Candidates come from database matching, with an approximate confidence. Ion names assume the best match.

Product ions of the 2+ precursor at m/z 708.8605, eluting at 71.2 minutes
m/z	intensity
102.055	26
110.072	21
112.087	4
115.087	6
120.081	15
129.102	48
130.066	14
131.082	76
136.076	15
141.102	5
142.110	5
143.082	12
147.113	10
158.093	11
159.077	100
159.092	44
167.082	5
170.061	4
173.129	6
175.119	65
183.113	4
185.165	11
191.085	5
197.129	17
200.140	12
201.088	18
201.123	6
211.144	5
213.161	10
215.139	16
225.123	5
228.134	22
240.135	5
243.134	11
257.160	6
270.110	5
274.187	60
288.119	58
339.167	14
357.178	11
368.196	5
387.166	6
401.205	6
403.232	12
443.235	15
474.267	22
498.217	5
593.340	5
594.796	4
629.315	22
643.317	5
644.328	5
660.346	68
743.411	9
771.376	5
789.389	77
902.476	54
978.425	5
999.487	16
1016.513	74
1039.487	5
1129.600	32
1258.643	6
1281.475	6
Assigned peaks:
* 175.12 = y1 +R
* 274.19 = y2 +V
* 403.23 = y3 +E
* 474.27 = y4 +A
* 660.35 = y5 +W
* 789.39 = y6 +E
* 902.48 = y7 +L
* 1016.51 = y8 +N
* 1129.60 = y9 +L
* 1258.64 = y10 +E
* 159.08 = b2 +SA
* 288.12 = b3 +E
* 401.21 = b4 +L
* 158.09 = y1-NH3
* 257.16 = y2-NH3
* 643.32 = y5-NH3
* 771.38 = y6-H2O
* 999.49 = y8-NH3
* 270.11 = b3-H2O
* 498.22 = b5-NH3
* 131.08 = a2
* 200.14 = int. LN-CO
* 201.09 = int. AE
* 215.14 = int. EL-CO
* 225.12 = int. EL-H2O
* 228.13 = int. LN
* 243.13 = int. EL
* 339.17 = int. ELN-H2O
* 357.18 = int. ELN
* 387.17 = int. EWA
* 102.06 = immonium E
* 112.09 = immonium R-NH3
* 159.09 = immonium W
Best candidate: SAELNLEWAEVR, probability 99%
Mods: none | Chemical formula: C62H97N17O21 | Theoretical neutral mass: 1415.7045 Da | Precursor mass error: +1.4 ppm | Explained intensity: 76% | Bond coverage: 10 of 11

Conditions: Source species: Hyphomicrobium sp. MC8b. Sample details: strain: MC8b; material: cells; medium: mineral minimal medium; time: exponential phase; genome: PRJEB40967. Enzyme used for proteolysis: trypsin. MS used: Q Exactive HF.